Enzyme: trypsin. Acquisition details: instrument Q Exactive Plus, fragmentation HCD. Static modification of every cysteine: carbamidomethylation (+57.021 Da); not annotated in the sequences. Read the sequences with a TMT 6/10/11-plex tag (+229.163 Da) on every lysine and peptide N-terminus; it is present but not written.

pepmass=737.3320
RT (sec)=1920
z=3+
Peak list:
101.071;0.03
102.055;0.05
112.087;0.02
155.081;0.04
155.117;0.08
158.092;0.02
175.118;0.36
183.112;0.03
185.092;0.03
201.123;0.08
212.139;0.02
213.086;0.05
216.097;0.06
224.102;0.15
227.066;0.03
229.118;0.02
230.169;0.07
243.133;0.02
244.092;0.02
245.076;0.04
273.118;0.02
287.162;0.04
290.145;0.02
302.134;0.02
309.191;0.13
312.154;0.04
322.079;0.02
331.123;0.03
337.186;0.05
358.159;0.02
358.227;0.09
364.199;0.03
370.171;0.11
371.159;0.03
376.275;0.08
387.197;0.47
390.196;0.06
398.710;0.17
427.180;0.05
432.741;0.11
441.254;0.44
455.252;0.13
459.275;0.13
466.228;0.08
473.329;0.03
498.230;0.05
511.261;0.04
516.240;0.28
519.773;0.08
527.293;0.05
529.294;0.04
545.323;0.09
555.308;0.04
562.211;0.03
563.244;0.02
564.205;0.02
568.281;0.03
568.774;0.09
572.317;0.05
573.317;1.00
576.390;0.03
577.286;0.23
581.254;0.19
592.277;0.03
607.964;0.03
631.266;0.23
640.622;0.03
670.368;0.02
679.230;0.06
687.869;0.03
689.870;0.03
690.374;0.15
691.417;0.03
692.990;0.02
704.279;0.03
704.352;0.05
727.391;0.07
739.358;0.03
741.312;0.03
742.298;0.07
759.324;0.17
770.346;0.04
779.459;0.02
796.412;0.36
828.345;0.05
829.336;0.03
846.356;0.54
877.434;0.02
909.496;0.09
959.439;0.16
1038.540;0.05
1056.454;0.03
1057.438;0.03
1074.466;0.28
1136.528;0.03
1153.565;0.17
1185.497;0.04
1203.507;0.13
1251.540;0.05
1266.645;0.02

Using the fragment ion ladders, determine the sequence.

The neutral mass is 2208.974 Da for the 3+ precursor at m/z 737.3320.

The y series goes from the C-terminus, and its starting value is water plus a proton (19.018):
y1 175.118: +156.100 = R
y2 290.145: +115.027 = D
y3 387.197: +97.052 = P
y4 516.240: +129.043 = E
y5 631.266: +115.026 = D
y6 759.324: +128.058 = Q
y7 846.356: +87.032 = S
y8 959.439: +113.083 = L/I
y9 1074.466: +115.027 = D
y10 1203.507: +129.041 = E
From: last y ion; to: whole peptide (MH+); difference: 1006.47 = an unread stretch

Starting from a proton (1.007), the b series reads from the N-terminus:
b1 358.227: +357.220 = Q with the terminal +229.16
b2 459.275: +101.048 = T
b3 573.317: +114.042 = N
b4 670.368: +97.051 = P
b5 727.391: +57.023 = G
b? 1251.540: +524.149 = an unread stretch

From b 727.391, y 1203.507 and the neutral mass: 280.09 = an unread stretch

The steps fix QTNPG[280.09]EDLSQDEPDR, where a mass stands for residues that they leave open. L = Leu or Ile.

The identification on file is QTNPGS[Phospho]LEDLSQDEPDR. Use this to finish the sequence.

S[Phospho]L accounts for the 280.09 gap (calc. 280.082).
Peptide mass: 2208.974 Da (calculated).

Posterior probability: 0.99
Peak labels: 573.317 = b3, 846.356 = y7, 387.197 = y3, 175.118 = y1, 796.412 = b6-H3PO4, 516.240 = y4, 1074.466 = y9, 631.266 = y5, 759.324 = y6, 1153.565 = b9-H3PO4, 959.439 = y8, 459.275 = b2, 1203.507 = y10, 370.171 = y3-NH3, 909.496 = b7-H3PO4, 358.227 = b1, 545.323 = a3, 201.123 = int(LS), 742.298 = y12 2+, 727.391 = b5, 230.169 = cleaved tag, 216.097 = int(TN), 679.230 = int(PGS[Phospho]LED), 1038.540 = b8-H3PO4, 213.086 = int(PD), 498.230 = y4-H2O, 828.345 = y7-H2O, 102.055 = immonium E, 1251.540 = b9, 1185.497 = y10-H2O, 555.308 = b3-H2O, 155.081 = int(PG), 245.076 = int(ED), 770.346 = y14-H3PO4 2+, 829.336 = y7-NH3, 1056.454 = y9-H2O, 371.159 = y6-H2O 2+, 227.066 = int(ED-H2O), 331.123 = int(SQD), 1057.438 = y9-NH3, 101.071 = immonium Q, 185.092 = int(PD-CO), 183.112 = int(LS-H2O), 741.312 = y6-H2O, 229.118 = int(DL), 112.087 = immonium R-NH3, 322.079 = int(PGS[Phospho]), 244.092 = int(QD), 670.368 = b4, 358.159 = int(LED), 564.205 = int(PGS[Phospho]LE), 158.092 = y1-NH3, 1266.645 = b10-H3PO4, 273.118 = y2-NH3, 243.133 = int(LE), 290.145 = y2